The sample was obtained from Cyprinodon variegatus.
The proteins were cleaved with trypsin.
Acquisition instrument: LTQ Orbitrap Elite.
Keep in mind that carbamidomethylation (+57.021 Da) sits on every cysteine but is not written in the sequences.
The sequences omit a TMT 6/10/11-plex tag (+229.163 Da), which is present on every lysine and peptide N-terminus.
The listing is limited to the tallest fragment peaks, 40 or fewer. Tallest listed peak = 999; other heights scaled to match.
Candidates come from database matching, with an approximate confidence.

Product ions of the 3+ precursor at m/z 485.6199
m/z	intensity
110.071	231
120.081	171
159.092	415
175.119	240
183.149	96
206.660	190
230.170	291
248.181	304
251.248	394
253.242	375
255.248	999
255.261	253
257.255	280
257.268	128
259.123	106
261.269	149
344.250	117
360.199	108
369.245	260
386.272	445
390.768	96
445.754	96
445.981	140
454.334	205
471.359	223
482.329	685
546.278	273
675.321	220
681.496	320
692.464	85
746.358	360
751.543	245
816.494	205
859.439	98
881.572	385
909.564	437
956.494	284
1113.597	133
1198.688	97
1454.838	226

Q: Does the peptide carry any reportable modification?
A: No, none.

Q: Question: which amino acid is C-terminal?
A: Arginine [R].

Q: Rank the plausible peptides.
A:
  RIPLAEWNAR [99%]

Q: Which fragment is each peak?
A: y1 175.119 | y3 360.199 | y4 546.278 | y5 675.321 | y6 746.358 | y7 859.439 | y8 956.494 | b1 386.272 | b5²⁺ 390.768 | b6 909.564 | b2-NH3 482.329 | b4-NH3 692.464 | a2 471.359 | a6 881.572 | p 1454.838 | immonium W 159.092 | cleaved tag 230.170